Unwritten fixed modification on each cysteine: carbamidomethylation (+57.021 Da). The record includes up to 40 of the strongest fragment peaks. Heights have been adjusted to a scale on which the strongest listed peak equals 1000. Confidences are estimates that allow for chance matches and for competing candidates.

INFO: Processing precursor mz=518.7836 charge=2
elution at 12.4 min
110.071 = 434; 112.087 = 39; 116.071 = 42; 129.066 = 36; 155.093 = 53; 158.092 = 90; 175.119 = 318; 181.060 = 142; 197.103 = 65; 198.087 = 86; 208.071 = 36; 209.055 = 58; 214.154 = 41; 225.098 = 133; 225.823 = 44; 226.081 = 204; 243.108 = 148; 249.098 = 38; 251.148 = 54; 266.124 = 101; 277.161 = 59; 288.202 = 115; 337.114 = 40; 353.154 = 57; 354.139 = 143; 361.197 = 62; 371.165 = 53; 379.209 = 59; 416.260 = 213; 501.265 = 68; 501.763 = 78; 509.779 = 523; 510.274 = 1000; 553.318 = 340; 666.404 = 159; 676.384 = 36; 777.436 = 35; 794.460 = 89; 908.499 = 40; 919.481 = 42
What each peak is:
m/z 510.274: precursor-NH3^2+
m/z 509.779: precursor-H2O^2+
m/z 110.071: imm. H
m/z 553.318: y4
m/z 175.119: y1
m/z 416.260: y3
m/z 226.081: b2-NH3
m/z 666.404: y5
m/z 243.108: b2
m/z 354.139: b3-NH3
m/z 225.098: b2-H2O
m/z 288.202: y2
m/z 266.124: internal HQ
m/z 158.092: y1-NH3
m/z 794.460: y6
m/z 277.161: y4^2+
m/z 379.209: internal QLH
m/z 353.154: b3-H2O
m/z 251.148: internal LH
m/z 371.165: b3
m/z 908.499: y7
m/z 112.087: imm. R-NH3
m/z 777.436: y6-NH3
Ranking: {"QNQLHQLR": 0.99}
Chemical formula: C43H73N17O13
Monoisotopic mass: 1035.5574 Da
Error: -4.6 ppm
Matched intensity: 82%
Bond coverage: 7 of 7
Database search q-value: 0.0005
From protein: SWI/SNF-related matrix-associated actin-dependent regulator of chromatin subfamily A member 4 (SMARCA4, P51532)
Location: 174-181
Taxon: Homo sapiens
Termini: one end was not made by the enzyme
Order not fixed by the main ion series: none

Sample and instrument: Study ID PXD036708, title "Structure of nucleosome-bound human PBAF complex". The specimen is from Homo sapiens. Sample conditions: strain: Expi293F; material: purified recombinant PBAF complex bound to acetylated nucleosome; treatment: DSS cross-linking with ADP-BeF3. Enzyme used for proteolysis: trypsin. Setup: Q Exactive, HCD.